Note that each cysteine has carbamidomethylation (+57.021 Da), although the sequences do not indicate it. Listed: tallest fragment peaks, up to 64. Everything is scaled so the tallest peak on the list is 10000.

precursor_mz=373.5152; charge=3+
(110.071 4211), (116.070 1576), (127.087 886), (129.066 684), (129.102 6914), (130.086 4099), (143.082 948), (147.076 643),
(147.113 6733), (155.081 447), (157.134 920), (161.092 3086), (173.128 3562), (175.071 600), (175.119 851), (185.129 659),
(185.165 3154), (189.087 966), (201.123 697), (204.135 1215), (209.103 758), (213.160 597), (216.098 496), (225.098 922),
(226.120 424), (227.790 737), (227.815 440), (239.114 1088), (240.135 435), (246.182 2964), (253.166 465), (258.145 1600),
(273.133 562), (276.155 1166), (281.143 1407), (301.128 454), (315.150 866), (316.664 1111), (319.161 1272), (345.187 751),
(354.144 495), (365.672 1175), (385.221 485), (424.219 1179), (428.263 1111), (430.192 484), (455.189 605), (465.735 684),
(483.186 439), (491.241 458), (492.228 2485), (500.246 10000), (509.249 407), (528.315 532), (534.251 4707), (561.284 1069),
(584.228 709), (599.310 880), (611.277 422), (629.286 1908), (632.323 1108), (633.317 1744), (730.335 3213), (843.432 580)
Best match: TSSLTHSEEK (99%)
PTMs: none
Calculated monoisotopic mass: 1117.5251 Da
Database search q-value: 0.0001
From protein: Ran-binding protein 3 (Ranbp3, Q9CT10)
Taxon: Mus musculus
Neutral mass: 1117.524 Da
Order taken from the database: S7-E8
Annotation:
147.113: y1 +K
276.155: y2 +E
492.228: y4 +SE
629.286: y5 +H
315.150: y5^2
730.335: y6 +T
365.672: y6^2
843.432: y7 +L
465.735: y8^2 +S
509.249: y9^2 +S
189.087: b2 +TS
129.102: y1-18
130.086: y1-17
258.145: y2-18
611.277: y5-18
500.246: y9-18^2
161.092: a2
147.076: int(SS-28)
173.128: int(SL-28)
175.071: int(SS)
201.123: int(SL)
225.098: int(HS)
239.114: int(TH)
455.189: int(THSE)
483.186: int(HSEE)
110.071: immonium H

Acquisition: The specimen is from Mus musculus. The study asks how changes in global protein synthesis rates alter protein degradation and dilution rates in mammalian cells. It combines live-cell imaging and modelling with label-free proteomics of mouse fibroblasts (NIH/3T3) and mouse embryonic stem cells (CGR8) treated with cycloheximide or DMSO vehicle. Proteins were digested with trypsin. Instrument: Orbitrap Exploris 480 (fragmentation by HCD).